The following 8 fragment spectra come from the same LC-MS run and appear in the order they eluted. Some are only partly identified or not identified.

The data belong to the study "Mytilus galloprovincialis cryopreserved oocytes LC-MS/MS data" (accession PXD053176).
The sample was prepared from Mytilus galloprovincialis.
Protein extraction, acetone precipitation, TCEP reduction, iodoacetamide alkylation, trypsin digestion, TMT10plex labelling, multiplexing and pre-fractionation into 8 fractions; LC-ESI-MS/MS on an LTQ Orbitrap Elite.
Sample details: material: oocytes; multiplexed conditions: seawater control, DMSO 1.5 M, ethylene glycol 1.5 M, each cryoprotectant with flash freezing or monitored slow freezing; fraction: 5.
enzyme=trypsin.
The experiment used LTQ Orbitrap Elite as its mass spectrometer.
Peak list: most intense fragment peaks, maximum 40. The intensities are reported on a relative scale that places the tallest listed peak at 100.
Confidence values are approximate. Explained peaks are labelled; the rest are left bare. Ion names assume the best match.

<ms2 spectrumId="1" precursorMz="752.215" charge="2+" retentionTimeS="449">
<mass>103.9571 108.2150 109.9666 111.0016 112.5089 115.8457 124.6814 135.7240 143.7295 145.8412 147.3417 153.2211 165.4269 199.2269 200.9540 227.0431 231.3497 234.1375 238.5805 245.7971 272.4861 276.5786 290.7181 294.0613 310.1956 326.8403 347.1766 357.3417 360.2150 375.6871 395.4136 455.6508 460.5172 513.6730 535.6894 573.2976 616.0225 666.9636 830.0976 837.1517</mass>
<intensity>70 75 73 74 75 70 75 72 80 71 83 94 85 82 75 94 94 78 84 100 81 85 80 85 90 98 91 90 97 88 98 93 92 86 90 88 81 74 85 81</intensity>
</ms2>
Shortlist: unassigned

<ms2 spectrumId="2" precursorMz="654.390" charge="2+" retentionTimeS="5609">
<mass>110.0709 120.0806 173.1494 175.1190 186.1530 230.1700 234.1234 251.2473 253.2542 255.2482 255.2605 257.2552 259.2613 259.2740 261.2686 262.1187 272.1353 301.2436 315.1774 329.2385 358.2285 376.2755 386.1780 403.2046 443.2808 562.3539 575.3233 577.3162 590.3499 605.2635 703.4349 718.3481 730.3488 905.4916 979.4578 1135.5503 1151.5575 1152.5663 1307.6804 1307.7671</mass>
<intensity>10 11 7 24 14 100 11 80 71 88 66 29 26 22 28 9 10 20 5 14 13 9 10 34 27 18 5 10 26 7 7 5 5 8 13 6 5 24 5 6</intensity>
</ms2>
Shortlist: not identified

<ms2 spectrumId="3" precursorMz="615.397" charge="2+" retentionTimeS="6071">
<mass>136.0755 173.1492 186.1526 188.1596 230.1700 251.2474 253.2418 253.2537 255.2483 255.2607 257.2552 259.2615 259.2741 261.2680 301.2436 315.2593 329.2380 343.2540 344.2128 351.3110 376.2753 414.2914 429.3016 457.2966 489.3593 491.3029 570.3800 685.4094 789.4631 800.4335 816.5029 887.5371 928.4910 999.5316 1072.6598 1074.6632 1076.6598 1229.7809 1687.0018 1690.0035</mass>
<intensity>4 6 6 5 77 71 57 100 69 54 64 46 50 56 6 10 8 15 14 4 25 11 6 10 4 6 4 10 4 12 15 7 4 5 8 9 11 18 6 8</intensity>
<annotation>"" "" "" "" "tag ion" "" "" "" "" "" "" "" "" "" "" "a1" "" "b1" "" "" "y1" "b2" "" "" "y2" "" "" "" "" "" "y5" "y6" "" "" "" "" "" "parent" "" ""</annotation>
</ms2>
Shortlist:
* [+229.1629]-LAPTELK[+229.1629] (0.30)

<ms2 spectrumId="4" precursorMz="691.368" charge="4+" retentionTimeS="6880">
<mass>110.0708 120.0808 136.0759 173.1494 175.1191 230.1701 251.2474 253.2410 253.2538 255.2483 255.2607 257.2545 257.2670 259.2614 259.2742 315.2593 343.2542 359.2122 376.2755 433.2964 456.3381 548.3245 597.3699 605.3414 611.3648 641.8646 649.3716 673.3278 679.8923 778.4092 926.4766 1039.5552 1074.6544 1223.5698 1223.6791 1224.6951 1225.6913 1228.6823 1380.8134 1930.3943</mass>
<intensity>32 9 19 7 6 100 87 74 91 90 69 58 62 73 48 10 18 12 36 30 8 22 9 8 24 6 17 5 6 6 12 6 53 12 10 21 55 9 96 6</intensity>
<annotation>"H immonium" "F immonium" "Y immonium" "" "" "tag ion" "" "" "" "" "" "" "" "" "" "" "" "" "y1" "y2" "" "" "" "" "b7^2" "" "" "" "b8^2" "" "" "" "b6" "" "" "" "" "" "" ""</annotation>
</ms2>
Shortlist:
* [+229.1629]-GTTLK[+229.1629]DFHTTFDYETNGK[+229.1629] (0.85)
Formula: C116[13C]12H195N26[15N]3O38; Share of listed intensity explained: 23%; Organism: Mytilus galloprovincialis

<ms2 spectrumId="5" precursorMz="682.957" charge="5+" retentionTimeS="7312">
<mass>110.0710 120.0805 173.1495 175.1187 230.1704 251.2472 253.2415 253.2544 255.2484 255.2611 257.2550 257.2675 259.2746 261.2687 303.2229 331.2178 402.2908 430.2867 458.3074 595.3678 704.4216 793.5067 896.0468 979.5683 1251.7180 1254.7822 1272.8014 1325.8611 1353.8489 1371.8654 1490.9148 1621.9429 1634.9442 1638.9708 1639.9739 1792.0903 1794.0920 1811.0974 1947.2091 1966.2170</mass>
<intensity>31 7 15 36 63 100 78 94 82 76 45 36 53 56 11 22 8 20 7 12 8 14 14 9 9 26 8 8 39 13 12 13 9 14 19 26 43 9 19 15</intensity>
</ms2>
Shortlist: no reliable match

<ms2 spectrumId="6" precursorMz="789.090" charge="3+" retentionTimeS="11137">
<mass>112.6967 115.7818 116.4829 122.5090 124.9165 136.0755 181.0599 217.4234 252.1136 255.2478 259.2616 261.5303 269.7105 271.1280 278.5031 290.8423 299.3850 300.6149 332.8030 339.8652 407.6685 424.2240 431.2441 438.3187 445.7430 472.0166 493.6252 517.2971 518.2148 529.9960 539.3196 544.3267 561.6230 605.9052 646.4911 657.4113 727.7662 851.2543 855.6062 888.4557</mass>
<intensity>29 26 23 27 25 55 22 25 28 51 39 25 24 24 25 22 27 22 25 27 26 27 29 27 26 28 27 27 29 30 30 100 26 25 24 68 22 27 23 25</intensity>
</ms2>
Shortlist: no reliable match

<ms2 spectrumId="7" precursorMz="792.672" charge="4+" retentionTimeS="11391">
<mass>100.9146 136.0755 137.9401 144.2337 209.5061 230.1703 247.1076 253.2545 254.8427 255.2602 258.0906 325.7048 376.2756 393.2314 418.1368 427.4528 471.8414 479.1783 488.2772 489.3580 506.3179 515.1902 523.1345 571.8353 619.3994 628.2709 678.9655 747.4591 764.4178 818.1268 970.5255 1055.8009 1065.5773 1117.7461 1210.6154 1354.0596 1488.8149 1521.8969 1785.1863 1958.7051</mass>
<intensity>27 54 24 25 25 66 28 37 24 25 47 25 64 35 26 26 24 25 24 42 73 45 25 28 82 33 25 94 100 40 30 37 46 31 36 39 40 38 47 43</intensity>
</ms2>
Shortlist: no reliable match

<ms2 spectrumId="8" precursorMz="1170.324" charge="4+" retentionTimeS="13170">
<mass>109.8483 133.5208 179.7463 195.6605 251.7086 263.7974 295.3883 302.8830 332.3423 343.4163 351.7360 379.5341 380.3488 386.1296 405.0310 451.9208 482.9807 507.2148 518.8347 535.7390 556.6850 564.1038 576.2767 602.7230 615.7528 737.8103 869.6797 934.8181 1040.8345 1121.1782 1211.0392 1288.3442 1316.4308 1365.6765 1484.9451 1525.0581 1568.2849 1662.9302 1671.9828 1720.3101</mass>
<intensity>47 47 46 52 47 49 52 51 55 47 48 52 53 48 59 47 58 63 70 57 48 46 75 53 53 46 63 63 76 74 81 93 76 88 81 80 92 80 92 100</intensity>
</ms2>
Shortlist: no peptide assigned